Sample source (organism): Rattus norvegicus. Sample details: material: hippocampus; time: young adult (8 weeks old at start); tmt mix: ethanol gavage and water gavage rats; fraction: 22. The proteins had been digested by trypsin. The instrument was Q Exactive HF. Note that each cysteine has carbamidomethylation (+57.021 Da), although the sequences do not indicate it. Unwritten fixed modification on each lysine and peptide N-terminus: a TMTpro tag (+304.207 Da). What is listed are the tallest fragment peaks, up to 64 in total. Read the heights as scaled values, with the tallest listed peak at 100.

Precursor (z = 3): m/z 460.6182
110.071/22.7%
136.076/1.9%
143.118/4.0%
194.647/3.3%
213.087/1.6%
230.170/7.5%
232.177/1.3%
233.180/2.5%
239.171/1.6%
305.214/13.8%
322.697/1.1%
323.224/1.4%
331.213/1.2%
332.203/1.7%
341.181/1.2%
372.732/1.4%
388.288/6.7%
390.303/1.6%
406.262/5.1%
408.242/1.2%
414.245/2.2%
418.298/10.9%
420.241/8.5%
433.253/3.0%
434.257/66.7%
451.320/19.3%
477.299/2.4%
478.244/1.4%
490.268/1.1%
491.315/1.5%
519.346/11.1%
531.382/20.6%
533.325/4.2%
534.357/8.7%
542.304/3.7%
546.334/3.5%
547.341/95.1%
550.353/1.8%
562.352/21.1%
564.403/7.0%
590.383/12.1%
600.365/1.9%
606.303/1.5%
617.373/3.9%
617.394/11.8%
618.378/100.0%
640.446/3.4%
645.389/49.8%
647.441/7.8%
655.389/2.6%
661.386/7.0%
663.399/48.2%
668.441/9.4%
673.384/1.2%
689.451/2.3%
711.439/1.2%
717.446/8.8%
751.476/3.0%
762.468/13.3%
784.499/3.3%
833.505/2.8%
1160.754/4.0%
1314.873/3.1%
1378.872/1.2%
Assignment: ELAVET(-18.01)K - 0.85; ELAVE(-18.01)TK - 0.05
Positional isomers that this scan does not fully resolve.
Modifications: dehydration on T6; Molecular formula: C50[13C]14H108N10[15N]4O18; Calculated mass: 1378.8317 Da; Precursor mass error: +0.8 ppm; Cleavages seen: 6 of 6; Neutral mass: 1378.833 Da
Fragment matches, assuming the first:
internal ET(-18.01)	213.087
whole tag	305.214
y3++	332.203
y4-H2O++	372.732
a1	406.262
b1	434.257
y1	451.320
a2	519.346
y2	534.357
b2	547.341
a3	590.383
b3-H2O	600.365
b3	618.378
y3-H2O	645.389
y3	663.399
a4	689.451
b4	717.446
y4	762.468
y5	833.505